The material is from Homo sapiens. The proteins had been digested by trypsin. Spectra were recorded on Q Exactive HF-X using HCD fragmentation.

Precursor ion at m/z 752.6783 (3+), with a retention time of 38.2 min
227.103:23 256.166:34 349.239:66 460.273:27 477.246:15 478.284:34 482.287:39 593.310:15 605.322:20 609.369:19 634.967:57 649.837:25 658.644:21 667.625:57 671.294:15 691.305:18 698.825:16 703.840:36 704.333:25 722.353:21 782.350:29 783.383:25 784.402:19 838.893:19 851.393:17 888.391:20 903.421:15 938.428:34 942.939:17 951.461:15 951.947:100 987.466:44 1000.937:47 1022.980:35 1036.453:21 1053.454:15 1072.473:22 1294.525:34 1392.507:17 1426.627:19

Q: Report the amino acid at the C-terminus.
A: K (lysine).

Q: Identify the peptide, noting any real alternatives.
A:
1. IAAPELHK(+4.03)GDS(+79.97)DSEEDEPTK(+4.03) (almost certain)

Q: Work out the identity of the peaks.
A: internal PE (227.10) | b3 (256.17) | y3 (349.24) | y4-H2O (460.27) | internal PELH (477.25) | y4 (478.28) | y5 (593.31) | internal PELHK(+4.03) (609.37) | y17+++ (667.63) | y18+++ (691.31) | y6 (722.35) | y14-H3PO4++ (782.35) | y15-H3PO4++ (838.89) | y7 (851.39) | y16-H3PO4++ (903.42) | y8 (938.43) | y17-H3PO4++ (951.95) | y18-H3PO4++ (987.47) | y17++ (1000.94) | y19-H3PO4++ (1022.98) | y18++ (1036.45) | y9 (1053.45) | y12-H3PO4 (1294.53) | y12 (1392.51)